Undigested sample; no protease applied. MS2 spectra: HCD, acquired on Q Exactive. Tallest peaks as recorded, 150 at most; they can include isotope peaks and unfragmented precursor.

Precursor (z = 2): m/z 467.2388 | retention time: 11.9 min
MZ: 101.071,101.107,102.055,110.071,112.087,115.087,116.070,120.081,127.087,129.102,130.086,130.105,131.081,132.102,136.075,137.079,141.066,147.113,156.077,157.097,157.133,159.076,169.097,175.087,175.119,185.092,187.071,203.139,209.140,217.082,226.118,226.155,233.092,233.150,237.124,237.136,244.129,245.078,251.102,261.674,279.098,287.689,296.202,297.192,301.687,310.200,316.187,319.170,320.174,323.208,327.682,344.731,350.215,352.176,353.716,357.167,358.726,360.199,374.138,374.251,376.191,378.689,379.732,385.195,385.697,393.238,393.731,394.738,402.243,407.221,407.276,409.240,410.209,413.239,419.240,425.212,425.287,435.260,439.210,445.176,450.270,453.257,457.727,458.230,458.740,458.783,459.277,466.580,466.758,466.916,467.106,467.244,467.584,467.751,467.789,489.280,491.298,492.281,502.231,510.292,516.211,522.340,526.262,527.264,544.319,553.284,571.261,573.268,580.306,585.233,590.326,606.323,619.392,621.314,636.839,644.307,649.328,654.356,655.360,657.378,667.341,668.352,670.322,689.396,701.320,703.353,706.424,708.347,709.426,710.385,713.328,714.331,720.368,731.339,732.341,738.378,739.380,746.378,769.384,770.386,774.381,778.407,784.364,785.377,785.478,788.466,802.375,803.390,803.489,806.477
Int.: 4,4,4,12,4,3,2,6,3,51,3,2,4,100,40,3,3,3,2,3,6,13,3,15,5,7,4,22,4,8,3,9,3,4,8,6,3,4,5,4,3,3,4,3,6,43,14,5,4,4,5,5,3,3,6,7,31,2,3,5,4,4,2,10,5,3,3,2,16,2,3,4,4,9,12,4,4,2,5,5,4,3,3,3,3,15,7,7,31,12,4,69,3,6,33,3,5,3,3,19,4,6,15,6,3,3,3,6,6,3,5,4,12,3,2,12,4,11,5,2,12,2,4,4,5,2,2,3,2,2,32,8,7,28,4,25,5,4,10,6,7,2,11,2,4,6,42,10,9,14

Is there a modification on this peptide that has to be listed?
Yes, this peptide carries oxidation on M3.

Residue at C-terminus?
Leucine or isoleucine, i.e. L/I.

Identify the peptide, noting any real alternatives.
KPM(ox)EAASAI
P(correct): 98%
Close rivals: none

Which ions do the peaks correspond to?
101.11 a1, 102.06 imm E, 132.10 y1, 203.14 y2, 226.16 b2, 357.17 b7-H2O++, 374.14 internal PM(ox)E, 445.18 internal PM(ox)EA, 458.23 precursor-H2O++, 502.23 b4, 516.21 internal PM(ox)EAA, 573.27 b5, 580.31 b6-CH4SO, 644.31 b6, 667.34 b7-CH4SO, 713.33 b7-H2O, 714.33 b7-H2O M+1, 731.34 b7, 732.34 b7 M+1, 738.38 b8-CH4SO, 739.38 b8-CH4SO M+1, 774.38 a8, 784.36 b8-H2O, 802.38 b8
Apparently also in the isolation window: KPKAPPPSL, charge 2, m/z 467.79; its peaks: 316.19 y3, 413.24 y4, 425.29 b4, 510.29 y5, 522.34 b5, 619.39 b6, 709.43 y7, 806.48 y8